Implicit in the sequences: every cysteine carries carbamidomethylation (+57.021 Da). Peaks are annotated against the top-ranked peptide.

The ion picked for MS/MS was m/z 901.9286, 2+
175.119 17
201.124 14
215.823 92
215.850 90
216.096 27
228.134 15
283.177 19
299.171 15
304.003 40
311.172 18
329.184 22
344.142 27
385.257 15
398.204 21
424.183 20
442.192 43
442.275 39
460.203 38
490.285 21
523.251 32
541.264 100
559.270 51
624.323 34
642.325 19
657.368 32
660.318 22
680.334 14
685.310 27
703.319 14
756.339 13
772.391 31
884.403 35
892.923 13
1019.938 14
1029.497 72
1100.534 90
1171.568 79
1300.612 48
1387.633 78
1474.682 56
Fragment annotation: 175.119 y1, 385.257 y3, 442.275 y4, 657.368 y6, 772.391 y7, 1029.497 y9, 1100.534 y10, 1171.568 y11, 1300.612 y12, 1387.633 y13, 1474.682 y14, 216.096 b3, 329.184 b4, 703.319 b8, 311.172 b4-H2O, 398.204 b5-H2O, 685.310 b8-H2O, 756.339 b9-H2O, 884.403 b10-H2O, 892.923 p-H2O 2+, 201.124 SL internal
Candidate: AGSLSSEAAQEDTNGPLR
P(correct): 99%
Calculated mass: 1801.8442 Da
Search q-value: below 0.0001
Residues the ladder does not order: A1-S3, Q10-E11, T13-N14, P16-L17

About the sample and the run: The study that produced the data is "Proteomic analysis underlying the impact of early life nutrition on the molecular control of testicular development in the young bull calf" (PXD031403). The sample was sourced from Bos taurus. Experimental condition: material: testes parenchyma. Proteins were subjected to digestion with trypsin. Run on Q Exactive, fragmented with HCD.